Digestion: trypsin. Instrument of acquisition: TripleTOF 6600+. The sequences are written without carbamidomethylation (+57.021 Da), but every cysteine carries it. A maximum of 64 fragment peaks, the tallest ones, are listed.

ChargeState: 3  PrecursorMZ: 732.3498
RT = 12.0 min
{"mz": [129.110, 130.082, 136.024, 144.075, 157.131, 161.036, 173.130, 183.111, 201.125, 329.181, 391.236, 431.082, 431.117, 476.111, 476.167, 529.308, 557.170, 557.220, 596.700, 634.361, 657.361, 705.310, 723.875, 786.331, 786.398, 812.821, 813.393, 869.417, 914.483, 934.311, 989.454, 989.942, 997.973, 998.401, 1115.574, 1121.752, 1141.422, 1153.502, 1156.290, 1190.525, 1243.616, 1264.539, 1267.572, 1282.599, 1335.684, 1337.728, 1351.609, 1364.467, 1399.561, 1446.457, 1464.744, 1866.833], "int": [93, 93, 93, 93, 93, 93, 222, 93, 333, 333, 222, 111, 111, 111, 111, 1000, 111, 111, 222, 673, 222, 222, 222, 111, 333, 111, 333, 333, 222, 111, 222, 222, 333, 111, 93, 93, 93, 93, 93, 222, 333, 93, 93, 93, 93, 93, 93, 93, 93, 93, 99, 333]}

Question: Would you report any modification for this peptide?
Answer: Negative.

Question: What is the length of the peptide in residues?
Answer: Residues: 19.

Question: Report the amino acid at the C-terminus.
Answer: Arginine, written R.

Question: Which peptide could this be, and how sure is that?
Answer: SLQEIEDHSNQQEQPGTVR (prob. 0.99)

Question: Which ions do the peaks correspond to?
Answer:
* 529.31 = y5
* 657.36 = y6
* 786.40 = y7
* 914.48 = y8
* 1243.62 = y11
* 869.42 = y15²⁺
* 1866.83 = y16
* 997.97 = y17²⁺
* 201.13 = b2
* 329.18 = b3
* 1153.50 = b10
* 705.31 = b12²⁺
* 989.45 = y17-NH3²⁺
* 183.11 = b2-H2O
* 1264.54 = b11-NH3
* 173.13 = a2

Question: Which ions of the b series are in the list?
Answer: b2, b3, b10 and b12.

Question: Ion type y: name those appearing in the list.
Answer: y5, y6, y7, y8, y11, y15, y16 and y17.

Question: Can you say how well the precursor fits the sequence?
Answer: Theoretical m/z 732.3490; mass error +1.1 ppm.

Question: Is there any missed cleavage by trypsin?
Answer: None were missed.